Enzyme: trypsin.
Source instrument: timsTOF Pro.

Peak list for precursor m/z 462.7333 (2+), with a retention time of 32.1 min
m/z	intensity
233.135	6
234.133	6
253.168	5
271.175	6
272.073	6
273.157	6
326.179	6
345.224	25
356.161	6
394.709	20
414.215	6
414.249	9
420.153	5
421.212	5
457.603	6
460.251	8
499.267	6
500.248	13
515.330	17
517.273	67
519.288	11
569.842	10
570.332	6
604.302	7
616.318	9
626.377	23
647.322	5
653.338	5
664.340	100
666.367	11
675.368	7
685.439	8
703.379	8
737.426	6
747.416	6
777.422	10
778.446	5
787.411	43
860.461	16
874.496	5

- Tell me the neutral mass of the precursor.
  A neutral mass of 923.452 Da follows from (m/z − 1.00728) × 2.

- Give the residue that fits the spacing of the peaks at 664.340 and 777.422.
  The distance between the peaks is 113.082, which fits the residue mass of leucine or isoleucine (L/I), 113.084.

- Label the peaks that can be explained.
  345.224 [y3+ +GLR]; 460.251 [y4+ +N(+0.98)]; 517.273 [y5+ +G]; 664.340 [y6+ +F]; 777.422 [y7+ +I]; 271.175 [y2-NH3+]; 500.248 [y5-NH3+]

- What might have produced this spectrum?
  * M(+15.99)IFGN(+0.98)GLR (confidence 0.99)

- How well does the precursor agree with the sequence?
  Taking 462.7340 as the calculated m/z, the error equals -1.6 ppm.

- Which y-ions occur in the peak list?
  y3, y4, y5, y6 and y7.

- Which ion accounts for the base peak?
  The identity of the m/z 664.340 peak is y6+: the last 6 residues (FGNGLR), charge 1+.